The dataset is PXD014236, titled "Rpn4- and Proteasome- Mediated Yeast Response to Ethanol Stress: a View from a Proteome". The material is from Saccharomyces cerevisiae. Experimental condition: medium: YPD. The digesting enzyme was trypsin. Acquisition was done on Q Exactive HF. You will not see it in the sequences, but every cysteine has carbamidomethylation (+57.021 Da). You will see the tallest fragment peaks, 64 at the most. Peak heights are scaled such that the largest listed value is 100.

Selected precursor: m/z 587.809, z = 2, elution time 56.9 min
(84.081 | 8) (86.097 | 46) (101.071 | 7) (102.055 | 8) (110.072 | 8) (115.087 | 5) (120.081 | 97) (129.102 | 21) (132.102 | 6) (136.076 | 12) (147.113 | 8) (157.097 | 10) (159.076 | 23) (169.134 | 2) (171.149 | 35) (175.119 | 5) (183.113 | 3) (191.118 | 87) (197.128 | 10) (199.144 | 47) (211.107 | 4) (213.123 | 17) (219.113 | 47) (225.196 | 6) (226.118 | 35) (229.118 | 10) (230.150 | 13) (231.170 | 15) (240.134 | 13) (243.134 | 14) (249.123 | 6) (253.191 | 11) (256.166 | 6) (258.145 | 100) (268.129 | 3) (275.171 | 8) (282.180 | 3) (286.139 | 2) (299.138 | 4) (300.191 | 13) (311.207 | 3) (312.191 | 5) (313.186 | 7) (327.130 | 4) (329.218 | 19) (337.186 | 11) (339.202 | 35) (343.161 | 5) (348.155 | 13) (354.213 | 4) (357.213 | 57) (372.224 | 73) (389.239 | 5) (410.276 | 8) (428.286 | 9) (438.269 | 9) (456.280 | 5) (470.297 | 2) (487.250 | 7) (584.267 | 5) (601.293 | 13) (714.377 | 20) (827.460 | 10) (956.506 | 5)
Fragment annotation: y1 +K (147.113) | y2 +Q (275.171) | y3 +P (372.224) | y4 +D (487.250) | y5 +N (601.293) | y6 +L (714.377) | y7 +I (827.460) | y8 +E (956.506) | b2 +AF (219.113) | b3 +E (348.155) | y1-H2O (129.102) | y2-NH3 (258.145) | y3-H2O (354.213) | y5-NH3 (584.267) | a2 (191.118) | internal PQ (226.118) | internal EI (243.134) | internal NDP (327.130) | internal LND (343.161) | imm(K-NH3) (84.081) | imm(L/I) (86.097) | imm(Q) (101.071) | imm(E) (102.055) | imm(F) (120.081)
Putative peptide: AFEILNDPQK
Confidence: confident, 99%
PTMs: none | Chemical formula: C53H83N13O17 | Calculated monoisotopic mass: 1173.6030 Da | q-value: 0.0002 | Specificity: one end was not made by the enzyme